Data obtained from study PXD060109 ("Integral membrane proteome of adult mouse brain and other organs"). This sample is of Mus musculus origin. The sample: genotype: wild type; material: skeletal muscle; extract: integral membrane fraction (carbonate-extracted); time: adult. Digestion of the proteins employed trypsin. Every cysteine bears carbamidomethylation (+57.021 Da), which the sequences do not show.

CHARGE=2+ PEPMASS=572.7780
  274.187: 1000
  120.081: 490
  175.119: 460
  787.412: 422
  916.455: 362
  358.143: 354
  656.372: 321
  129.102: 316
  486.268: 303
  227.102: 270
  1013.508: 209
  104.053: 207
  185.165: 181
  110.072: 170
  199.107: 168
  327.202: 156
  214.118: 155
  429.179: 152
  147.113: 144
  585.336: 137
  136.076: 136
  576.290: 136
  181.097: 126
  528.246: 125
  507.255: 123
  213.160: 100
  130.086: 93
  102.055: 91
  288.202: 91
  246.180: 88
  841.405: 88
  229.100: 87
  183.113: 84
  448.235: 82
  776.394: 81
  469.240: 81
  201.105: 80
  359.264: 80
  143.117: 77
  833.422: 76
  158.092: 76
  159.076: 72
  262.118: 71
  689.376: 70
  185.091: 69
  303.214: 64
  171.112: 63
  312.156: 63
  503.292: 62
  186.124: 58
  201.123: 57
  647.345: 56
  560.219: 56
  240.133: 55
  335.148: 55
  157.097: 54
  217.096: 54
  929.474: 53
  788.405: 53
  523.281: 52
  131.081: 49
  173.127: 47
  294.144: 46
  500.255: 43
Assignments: {"y1 +R": 175.119, "y2 +V": 274.187, "y4 +PD": 486.268, "y5 +V": 585.336, "y6 +A": 656.372, "y7 +M": 787.412, "y8 +E": 916.455, "y9 +P": 1013.508, "y9++": 507.255, "b2 +MP": 229.100, "b3 +E": 358.143, "b5 +MA": 560.219, "y1-NH3": 158.092, "y4-NH3": 469.240, "a2": 201.105, "internal AV-CO": 143.117, "internal AV": 171.112, "internal PE-CO": 199.107, "internal PE": 227.102, "internal VPD": 312.156, "internal PEMA": 429.179, "internal PEMAV": 528.246, "immonium E": 102.055, "immonium M": 104.053}
First choice: MPEMAVPDVR
Estimated probability: 0.99
Other candidates: nothing close
Modifications: none
Elemental formula: C48H81N13O15S2
Calculated mass: 1143.5417 Da
Bond coverage: 8 of 9
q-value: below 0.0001
Species: Mus musculus
Measured neutral mass: 1143.541 Da
Order not shown by the fragments: P7-D8